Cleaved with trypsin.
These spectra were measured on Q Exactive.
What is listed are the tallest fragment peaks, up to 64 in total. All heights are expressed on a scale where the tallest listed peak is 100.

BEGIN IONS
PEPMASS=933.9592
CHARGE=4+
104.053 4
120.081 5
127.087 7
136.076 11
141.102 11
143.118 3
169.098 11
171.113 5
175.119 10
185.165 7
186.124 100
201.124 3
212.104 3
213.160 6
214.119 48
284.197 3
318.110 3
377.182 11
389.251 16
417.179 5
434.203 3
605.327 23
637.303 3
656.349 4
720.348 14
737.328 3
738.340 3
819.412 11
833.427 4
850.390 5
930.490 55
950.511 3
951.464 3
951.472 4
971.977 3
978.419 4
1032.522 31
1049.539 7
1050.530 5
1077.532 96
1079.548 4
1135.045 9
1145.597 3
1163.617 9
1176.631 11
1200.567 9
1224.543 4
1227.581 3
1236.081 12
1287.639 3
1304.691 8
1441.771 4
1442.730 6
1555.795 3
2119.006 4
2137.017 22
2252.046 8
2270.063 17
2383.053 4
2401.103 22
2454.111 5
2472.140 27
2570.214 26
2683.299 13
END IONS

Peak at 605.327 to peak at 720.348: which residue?
The difference is 115.021, which corresponds to aspartate (D), residue mass 115.027.

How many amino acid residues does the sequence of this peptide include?
The peptide has 33 residues.

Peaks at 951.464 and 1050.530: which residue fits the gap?
Spacing 99.066 -> valine (V), residue mass 99.068.

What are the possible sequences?
NVYGMTALTVIVAMDPNNSWNHQVFPIDTDTIR
Match probability: 0.99
Other possibilities: -

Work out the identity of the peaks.
Imm-M at 104.053, Imm-F at 120.081, Imm-Y at 136.076, int VA-CO at 143.118, int VA at 171.113, y1 at 175.119, int VI-CO at 185.165, a2 at 186.124, int TV at 201.124, int PN at 212.104, int VI at 213.160, b2 at 214.119, int IVA at 284.197, int AMD at 318.110, b3 at 377.182, y3 at 389.251, b4-NH3 at 417.179, b4 at 434.203, y5 at 605.327, y6 at 720.348, b7 at 737.328, y8 at 930.490, b9 at 951.464, y16^2 at 971.977, b10-H2O at 1032.522, b10 at 1050.530, y18^2 at 1077.532, y19^2 at 1135.045, b11-H2O at 1145.597, b11 at 1163.617, y10 at 1176.631, y20^2 at 1200.567, y21^2 at 1236.081, y11 at 1304.691, y13 at 1555.795, y18-NH3 at 2137.017, y19-NH3 at 2252.046, y21-NH3 at 2454.111, y22 at 2570.214, y23 at 2683.299